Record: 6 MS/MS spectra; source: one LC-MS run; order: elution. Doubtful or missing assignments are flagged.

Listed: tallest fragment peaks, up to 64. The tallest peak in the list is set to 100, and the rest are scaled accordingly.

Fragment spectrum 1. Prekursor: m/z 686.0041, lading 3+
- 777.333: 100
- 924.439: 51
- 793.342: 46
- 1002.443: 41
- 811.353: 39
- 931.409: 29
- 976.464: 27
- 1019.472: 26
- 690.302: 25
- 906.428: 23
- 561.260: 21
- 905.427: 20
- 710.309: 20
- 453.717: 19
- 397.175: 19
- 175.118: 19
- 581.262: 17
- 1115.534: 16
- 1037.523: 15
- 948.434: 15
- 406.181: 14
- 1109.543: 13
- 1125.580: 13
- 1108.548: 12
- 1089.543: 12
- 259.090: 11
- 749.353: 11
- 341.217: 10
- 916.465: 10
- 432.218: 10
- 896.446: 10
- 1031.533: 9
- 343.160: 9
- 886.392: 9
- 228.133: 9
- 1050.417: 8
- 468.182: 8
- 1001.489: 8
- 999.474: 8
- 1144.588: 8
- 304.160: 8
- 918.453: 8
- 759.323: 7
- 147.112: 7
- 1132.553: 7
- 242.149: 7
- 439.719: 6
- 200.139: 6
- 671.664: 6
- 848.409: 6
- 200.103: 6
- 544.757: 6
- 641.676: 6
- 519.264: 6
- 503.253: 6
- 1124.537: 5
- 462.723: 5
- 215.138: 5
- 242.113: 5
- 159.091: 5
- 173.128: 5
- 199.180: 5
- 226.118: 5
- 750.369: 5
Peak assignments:
175.118 → y1
304.160 → y2
432.218 → y3
561.260 → y4
690.302 → y5
777.333 → y6
948.434 → y7
1019.472 → y8
1132.553 → y9
468.182 → b4
581.262 → b5
710.309 → b6
811.353 → b7
406.181 → b7++
924.439 → b8
462.723 → b8++
1037.523 → b9
519.264 → b9++
1108.548 → b10
759.323 → y6-H2O
931.409 → y7-NH3
1002.443 → y8-NH3
1115.534 → y9-NH3
793.342 → b7-H2O
397.175 → b7-H2O++
906.428 → b8-H2O
453.717 → b8-H2O++
896.446 → a8
200.139 → NL-CO internal
215.138 → TL internal
228.133 → NL internal
259.090 → EE internal
1109.543 → b10 M+1
Putative peptide: HSENLETLLAK(+43.01)SEEQER, very likely
Monoisotopic mass: 2054.9869 Da
Observed mass: 2054.990 Da
Residues the ladder does not order: H1-N4

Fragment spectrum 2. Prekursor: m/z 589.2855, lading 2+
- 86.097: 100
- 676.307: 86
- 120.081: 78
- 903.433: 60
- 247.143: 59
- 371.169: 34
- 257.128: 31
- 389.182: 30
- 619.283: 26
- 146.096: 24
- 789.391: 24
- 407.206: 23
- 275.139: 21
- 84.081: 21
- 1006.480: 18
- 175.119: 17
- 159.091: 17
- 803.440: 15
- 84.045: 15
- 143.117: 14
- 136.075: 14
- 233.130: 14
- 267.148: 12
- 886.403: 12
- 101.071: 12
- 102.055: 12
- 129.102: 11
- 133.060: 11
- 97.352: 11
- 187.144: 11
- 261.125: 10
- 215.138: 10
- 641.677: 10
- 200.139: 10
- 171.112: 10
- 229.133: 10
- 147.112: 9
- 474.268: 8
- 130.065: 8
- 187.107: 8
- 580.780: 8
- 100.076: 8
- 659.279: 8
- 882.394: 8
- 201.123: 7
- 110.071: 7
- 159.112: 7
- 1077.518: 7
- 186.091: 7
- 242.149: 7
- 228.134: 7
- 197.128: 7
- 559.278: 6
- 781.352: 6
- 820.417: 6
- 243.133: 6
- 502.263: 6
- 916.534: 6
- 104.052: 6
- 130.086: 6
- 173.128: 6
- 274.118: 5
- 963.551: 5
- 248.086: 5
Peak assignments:
175.119 → y1
407.206 → y3
619.283 → y5
676.307 → y6
789.391 → y7
903.433 → y8
275.139 → b2
389.182 → b3
502.263 → b4
659.279 → y6-NH3
886.403 → y8-NH3
257.128 → b2-H2O
371.169 → b3-H2O
146.096 → a1
247.143 → a2
474.268 → a4
143.117 → IG-CO internal
171.112 → IG internal
200.139 → NI-CO internal
228.134 → NI internal
86.097 → imm L/I
104.052 → imm M
120.081 → imm F
Putative peptide: (+26.02)-FTNIGPDTMR, likely
Observed mass: 1176.556 Da

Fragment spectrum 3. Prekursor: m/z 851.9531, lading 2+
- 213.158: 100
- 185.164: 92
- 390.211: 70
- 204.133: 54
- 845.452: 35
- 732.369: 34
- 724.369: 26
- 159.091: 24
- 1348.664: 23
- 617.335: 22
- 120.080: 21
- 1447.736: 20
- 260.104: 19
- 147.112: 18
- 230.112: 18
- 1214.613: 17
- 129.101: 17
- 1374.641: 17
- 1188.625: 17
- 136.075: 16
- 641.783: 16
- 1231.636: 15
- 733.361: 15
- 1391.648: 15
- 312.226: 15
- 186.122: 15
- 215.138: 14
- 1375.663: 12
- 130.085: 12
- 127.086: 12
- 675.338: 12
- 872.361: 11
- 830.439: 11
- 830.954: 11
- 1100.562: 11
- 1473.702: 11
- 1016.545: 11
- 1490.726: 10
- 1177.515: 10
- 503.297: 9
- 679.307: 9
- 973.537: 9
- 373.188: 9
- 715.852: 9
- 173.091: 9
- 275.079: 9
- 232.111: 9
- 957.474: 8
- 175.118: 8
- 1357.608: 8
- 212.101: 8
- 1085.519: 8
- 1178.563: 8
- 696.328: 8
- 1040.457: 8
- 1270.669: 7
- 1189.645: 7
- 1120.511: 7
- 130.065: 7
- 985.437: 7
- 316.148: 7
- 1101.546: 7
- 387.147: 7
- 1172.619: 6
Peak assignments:
147.112 → y1
204.133 → y2
390.211 → y3
503.297 → y4
617.335 → y5
732.369 → y6
845.452 → y7
1016.545 → y8
1231.636 → y10
1391.648 → y11
696.328 → y11++
1490.726 → y12
213.158 → b2
312.226 → b3
129.101 → y1-H2O
130.085 → y1-NH3
186.122 → y2-H2O
373.188 → y3-NH3
1100.562 → y9-NH3
1214.613 → y10-NH3
1374.641 → y11-NH3
1473.702 → y12-NH3
185.164 → a2
232.111 → VC(+57.02)-CO internal
260.104 → VC(+57.02) internal
275.079 → C(+57.02)N internal
159.091 → imm W
Putative peptide: VIVC(+57.02)NTK(+43.01)LDNIWGK, very likely
Monoisotopic mass: 1701.8872 Da
Observed mass: 1701.892 Da
Residues the ladder does not order: V1-I2, N5-T6

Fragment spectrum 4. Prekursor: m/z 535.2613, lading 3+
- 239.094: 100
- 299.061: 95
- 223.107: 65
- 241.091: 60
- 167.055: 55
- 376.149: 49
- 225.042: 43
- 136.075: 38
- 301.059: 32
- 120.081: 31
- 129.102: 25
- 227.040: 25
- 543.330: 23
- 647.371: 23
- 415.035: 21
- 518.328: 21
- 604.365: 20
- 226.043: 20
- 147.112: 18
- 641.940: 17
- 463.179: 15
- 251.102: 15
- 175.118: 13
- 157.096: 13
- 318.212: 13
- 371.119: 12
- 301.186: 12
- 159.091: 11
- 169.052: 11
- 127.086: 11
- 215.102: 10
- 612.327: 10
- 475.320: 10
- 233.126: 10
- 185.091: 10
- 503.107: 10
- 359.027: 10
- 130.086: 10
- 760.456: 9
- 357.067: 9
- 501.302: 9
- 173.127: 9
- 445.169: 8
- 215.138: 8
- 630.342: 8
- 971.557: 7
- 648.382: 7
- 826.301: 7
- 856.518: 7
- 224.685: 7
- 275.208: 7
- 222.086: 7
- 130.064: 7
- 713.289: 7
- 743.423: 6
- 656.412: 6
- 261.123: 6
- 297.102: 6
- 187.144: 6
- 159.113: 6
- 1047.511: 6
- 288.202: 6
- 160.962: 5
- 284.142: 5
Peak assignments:
147.112 → y1
318.212 → y2
518.328 → y4
647.371 → y5
760.456 → y6
251.102 → b2
129.102 → y1-H2O
130.086 → y1-NH3
301.186 → y2-NH3
501.302 → y4-NH3
630.342 → y5-NH3
743.423 → y6-NH3
826.301 → b7-H2O
223.107 → a2
376.149 → PYD internal
463.179 → SPYD internal
136.075 → imm Y
Putative peptide: SYSPYDMLESIK(+43.01)K, very likely
Monoisotopic mass: 1602.7600 Da
Observed mass: 1602.762 Da
Residues the ladder does not order: S1-Y2, S3-M7, S10-I11

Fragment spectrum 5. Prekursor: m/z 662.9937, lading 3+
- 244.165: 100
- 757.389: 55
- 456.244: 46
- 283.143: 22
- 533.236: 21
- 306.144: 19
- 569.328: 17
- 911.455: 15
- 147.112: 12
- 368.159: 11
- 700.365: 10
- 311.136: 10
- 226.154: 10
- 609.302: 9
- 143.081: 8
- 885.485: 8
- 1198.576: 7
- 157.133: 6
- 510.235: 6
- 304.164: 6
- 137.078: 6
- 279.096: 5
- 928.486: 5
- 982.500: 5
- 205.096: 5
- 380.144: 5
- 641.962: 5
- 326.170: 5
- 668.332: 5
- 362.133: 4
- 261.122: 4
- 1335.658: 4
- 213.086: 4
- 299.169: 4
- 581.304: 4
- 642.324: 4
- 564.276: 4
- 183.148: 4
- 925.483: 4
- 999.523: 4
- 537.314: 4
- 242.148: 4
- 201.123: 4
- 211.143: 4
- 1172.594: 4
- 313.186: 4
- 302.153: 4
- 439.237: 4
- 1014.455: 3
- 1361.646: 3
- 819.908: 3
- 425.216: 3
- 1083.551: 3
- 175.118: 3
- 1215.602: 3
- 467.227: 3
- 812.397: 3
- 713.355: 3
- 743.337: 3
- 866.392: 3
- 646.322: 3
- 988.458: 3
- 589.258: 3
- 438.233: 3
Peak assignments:
147.112 → y1
244.165 → y2
456.244 → y4
569.328 → y5
700.365 → y6
757.389 → y7
928.486 → y8
999.523 → y9
1215.602 → y11
143.081 → b2
306.144 → b3
510.235 → b5
609.302 → b6
226.154 → y2-H2O
438.233 → y4-H2O
911.455 → y8-NH3
982.500 → y9-NH3
1083.551 → y10-NH3
1198.576 → y11-NH3
1361.646 → y12-NH3
581.304 → a6
183.148 → LP-CO internal
205.096 → FG internal
211.143 → LP internal
213.086 → PD internal
279.096 → YD internal
283.143 → YF-CO internal
302.153 → GML internal
304.164 → FGV internal
311.136 → YF internal
326.170 → LPD internal
362.133 → YDT-H2O internal
368.159 → YFG internal
380.144 → YDT internal
467.227 → YFGV internal
Putative peptide: AAYFGVYDTAK(+43.01)GMLPDPK, very likely
Monoisotopic mass: 1985.9557 Da
Observed mass: 1985.959 Da
Residues the ladder does not order: F4-G5, D8-T9, P15-D16

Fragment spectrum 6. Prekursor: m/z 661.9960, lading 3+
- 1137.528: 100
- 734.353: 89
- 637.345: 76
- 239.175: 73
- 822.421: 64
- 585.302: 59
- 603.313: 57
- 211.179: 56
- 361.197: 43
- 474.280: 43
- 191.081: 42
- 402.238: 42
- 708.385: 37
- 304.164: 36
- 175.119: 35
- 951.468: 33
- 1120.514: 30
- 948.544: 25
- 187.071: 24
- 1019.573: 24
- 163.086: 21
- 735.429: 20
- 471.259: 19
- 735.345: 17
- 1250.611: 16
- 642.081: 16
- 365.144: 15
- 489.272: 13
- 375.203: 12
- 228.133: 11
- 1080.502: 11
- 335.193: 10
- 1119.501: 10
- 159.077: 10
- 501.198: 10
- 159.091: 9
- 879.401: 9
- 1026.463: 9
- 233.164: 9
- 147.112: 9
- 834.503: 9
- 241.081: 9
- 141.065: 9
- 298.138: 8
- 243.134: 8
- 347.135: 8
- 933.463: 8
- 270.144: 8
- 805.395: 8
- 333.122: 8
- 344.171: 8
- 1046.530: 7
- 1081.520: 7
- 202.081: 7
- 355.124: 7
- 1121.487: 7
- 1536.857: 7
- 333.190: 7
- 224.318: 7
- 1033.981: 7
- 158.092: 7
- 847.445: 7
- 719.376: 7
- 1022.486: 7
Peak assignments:
175.119 → y1
361.197 → y2
474.280 → y3
637.345 → y4
708.385 → y5
822.421 → y6
951.468 → y7
1080.502 → y8
1137.528 → y9
1250.611 → y10
239.175 → b2
402.238 → b3
489.272 → b4
603.313 → b5
734.353 → b6
847.445 → b7
158.092 → y1-NH3
344.171 → y2-NH3
805.395 → y6-NH3
933.463 → y7-H2O
1120.514 → y9-NH3
471.259 → b4-H2O
585.302 → b5-H2O
211.179 → a2
159.077 → GE-CO internal
187.071 → GE internal
202.081 → SN internal
333.122 → SNM internal
347.135 → YSN-H2O internal
365.144 → YSN internal
159.091 → imm W
Putative peptide: (+26.02)-VLYSNMLGEENAYLWR, very likely
Monoisotopic mass: 1982.9560 Da
Observed mass: 1982.966 Da
Residues the ladder does not order: V1-L2

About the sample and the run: Species: Canis lupus lupus. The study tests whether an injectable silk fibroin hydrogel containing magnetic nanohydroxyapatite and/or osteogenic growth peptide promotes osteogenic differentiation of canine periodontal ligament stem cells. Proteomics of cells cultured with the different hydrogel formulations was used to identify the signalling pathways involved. The sample: material: periodontal ligament stem cells. enzyme=trypsin. Run on Q Exactive.